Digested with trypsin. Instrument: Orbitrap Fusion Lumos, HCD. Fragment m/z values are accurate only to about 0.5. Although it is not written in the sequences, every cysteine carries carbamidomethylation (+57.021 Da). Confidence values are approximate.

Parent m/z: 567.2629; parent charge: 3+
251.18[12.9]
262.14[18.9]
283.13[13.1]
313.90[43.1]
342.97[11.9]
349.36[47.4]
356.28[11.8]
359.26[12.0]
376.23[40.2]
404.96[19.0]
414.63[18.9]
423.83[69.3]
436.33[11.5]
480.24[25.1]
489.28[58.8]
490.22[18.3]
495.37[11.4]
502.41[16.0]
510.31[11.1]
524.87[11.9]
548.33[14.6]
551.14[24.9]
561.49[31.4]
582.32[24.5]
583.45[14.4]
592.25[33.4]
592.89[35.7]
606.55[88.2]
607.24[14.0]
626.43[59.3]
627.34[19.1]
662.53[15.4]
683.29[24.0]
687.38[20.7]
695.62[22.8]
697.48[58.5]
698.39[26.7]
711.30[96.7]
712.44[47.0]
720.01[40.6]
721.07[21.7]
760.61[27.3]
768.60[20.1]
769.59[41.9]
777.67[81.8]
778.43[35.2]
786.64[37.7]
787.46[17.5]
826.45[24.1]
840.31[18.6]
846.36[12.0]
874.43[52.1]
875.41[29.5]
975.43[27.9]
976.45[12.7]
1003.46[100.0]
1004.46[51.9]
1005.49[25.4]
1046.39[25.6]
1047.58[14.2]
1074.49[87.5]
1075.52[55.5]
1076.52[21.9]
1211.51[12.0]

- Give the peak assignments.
  262.14,y2 +DK
376.23,y3 +N
489.28,y4 +I
626.43,y5 +H
313.90,y5^2
697.48,y6 +A
349.36,y6^2
826.45,y7 +E
495.37,y8^2 +Y
695.62,y11^2 +RDE
582.32,b4
711.30,b5 +E
356.28,b5^2
874.43,b6 +Y
1003.46,b7 +E
502.41,b7^2
1074.49,b8 +A
1211.51,b9 +H
606.55,b9^2
720.01,b11^2 +IN
777.67,b12^2 +D
561.49,prec-H2O^3
490.22,y4 isotope
627.34,y5 isotope
698.39,y6 isotope
712.44,b5 isotope
875.41,b6 isotope
1004.46,b7 isotope
1075.52,b8 isotope

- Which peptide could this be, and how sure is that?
  YFRDEYEAHINDK
How sure: 99%